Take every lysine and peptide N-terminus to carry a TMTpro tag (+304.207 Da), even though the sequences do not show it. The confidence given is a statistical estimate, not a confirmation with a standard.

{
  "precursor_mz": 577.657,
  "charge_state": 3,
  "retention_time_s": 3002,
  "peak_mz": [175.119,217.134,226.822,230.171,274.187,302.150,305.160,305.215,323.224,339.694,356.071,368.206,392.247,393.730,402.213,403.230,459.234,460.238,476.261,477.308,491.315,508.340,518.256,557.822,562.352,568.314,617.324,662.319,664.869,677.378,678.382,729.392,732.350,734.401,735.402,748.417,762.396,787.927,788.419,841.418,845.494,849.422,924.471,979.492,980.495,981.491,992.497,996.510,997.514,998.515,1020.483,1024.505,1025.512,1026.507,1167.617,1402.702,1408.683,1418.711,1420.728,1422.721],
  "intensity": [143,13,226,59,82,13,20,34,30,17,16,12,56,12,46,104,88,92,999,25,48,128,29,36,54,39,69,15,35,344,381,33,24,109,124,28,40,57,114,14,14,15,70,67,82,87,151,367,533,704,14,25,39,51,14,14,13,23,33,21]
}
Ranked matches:
#1 FKDDVN(deam)EVR | probable, 90%
Mods: deamidation on N6; Elemental formula: C64[13C]14H125N15[15N]4O24; Monoisotopic mass: 1729.9496 Da; Intensity explained: 10%; Bond coverage: 6 of 8; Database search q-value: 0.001
Identified fragments:
- y1, 175.119
- y2, 274.187
- intact tag, 305.215
- y3, 403.230
- y4, 518.256
- b4++, 557.822
- y5, 617.324
- b6++, 664.869
- b7++, 729.392
- y6, 732.350

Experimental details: The peptides come from proteins digested with trypsin. The peptides were measured on Orbitrap Fusion Lumos.